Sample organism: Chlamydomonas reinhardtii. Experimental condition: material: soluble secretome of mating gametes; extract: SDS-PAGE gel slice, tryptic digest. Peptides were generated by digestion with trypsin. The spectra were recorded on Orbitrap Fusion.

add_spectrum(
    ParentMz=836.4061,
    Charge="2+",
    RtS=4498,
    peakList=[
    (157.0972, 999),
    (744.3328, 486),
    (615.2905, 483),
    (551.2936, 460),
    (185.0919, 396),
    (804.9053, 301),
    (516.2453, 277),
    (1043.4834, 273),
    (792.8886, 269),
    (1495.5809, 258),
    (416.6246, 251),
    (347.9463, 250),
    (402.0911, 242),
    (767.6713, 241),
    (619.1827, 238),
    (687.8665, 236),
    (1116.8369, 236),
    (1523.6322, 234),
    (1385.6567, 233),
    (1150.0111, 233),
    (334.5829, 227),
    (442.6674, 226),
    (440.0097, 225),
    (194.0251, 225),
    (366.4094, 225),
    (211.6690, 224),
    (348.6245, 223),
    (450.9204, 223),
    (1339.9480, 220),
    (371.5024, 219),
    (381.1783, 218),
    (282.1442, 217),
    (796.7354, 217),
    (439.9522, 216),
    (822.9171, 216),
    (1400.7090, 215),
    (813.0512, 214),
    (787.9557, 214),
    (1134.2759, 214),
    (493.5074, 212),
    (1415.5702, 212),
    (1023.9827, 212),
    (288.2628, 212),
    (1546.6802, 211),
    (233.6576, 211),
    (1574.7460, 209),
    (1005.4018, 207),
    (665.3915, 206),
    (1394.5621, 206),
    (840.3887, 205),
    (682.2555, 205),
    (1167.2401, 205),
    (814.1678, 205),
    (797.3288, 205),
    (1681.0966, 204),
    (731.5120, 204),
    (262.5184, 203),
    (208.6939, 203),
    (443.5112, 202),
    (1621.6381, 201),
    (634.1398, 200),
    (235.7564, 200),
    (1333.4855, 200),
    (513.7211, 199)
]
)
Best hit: SPPYALDALEPHM(ox)SK - almost certain
Elemental formula: C74H114N18O24S; Theoretical neutral mass: 1670.7974 Da; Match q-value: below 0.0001; Precursor neutral mass: 1670.798 Da; Residues the ladder does not order: Y4-A5, D7-L9, P11-H12, M13-K15
What each peak is: y3 +M(ox)SK 381.1783, y5 +PH 615.2905, y6 +E 744.3328, y9 +DAL 1043.4834, y14^2 792.8886, b2 +SP 185.0919, b3 +P 282.1442, b5 +YA 516.2453, y5-CH4SO 551.2936, y7-NH3 840.3887, a2 157.0972